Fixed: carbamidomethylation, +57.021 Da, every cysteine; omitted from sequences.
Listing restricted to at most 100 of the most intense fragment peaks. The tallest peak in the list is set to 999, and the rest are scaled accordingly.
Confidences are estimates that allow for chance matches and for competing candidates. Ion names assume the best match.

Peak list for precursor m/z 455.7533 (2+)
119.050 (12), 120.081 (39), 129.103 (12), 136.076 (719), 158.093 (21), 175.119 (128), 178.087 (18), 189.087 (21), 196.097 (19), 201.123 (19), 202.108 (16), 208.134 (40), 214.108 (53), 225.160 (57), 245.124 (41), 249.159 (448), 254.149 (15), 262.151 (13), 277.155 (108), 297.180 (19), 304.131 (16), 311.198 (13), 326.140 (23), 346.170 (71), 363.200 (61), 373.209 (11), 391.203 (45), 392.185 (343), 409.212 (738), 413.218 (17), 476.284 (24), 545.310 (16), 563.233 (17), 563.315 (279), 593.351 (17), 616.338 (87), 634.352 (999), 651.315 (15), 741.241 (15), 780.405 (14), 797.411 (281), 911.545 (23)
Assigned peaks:
175.119	y1 +R
262.151	y2 +S
363.200	y3 +T
476.284	y4 +I
563.315	y5 +S
634.352	y6 +A
797.411	y7 +Y
277.155	b2 +LY
158.093	y1-17
245.124	y2-17
346.170	y3-17
545.310	y5-18
616.338	y6-18
249.159	a2
189.087	int TS
201.123	int SI
373.209	int ASIT
136.076	imm. Y
Likeliest peptide: LYASITSR
ID confidence: high
Modifications: none
Formula: C40H67N11O13
Calculated monoisotopic mass: 909.4920 Da
Error: +0.1 ppm
Bonds covered: 7 of 7
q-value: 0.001
Protein's organism: Acanthamoeba castellanii
Measured neutral mass: 909.492 Da
Order taken from the database: none

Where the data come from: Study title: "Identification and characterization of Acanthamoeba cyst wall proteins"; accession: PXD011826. Species: Acanthamoeba castellanii str. Neff. Proteomic identification of cyst wall proteins of Acanthamoeba castellanii from purified mature cyst walls. Biological replicates were digested in solution or in gel with trypsin or chymotrypsin and analysed by LC-MS/MS to identify lectin families. The sample: strain: Neff; material: purified mature cyst walls. Enzymatic digestion was performed using trypsin.